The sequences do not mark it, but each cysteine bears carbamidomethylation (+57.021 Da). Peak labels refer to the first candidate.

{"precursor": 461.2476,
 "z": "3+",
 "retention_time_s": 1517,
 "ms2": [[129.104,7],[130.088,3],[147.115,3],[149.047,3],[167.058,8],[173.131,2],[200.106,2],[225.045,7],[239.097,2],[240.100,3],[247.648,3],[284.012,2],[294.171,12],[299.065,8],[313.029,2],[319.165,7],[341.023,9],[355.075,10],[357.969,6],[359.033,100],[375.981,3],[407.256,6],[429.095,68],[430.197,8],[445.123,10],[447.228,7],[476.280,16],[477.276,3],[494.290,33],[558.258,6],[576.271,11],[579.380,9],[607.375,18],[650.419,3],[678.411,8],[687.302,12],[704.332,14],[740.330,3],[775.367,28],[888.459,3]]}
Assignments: y1 = 147.115, y3 = 319.165, y4 = 447.228, y5 = 576.271, y6 = 704.332, y7 = 775.367, y8 = 888.459, b2 = 294.171, b3 = 407.256, b4 = 494.290, b4^2 = 247.648, b5 = 607.375, b6 = 678.411, y1-H2O = 129.104, y1-NH3 = 130.088, y4-NH3 = 430.197, y5-H2O = 558.258, y6-NH3 = 687.302, b4-H2O = 476.280, a5 = 579.380, a6 = 650.419, internal AQ = 200.106
Peptide call: RHLSIAQEQGDK (firm)
Elemental formula: C57H96N20O20
Precursor error: +7.2 ppm
Bonds covered: 9 of 11
Protein's organism: Homo sapiens

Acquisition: The biological material was derived from Homo sapiens. The data were collected using HCD fragmentation.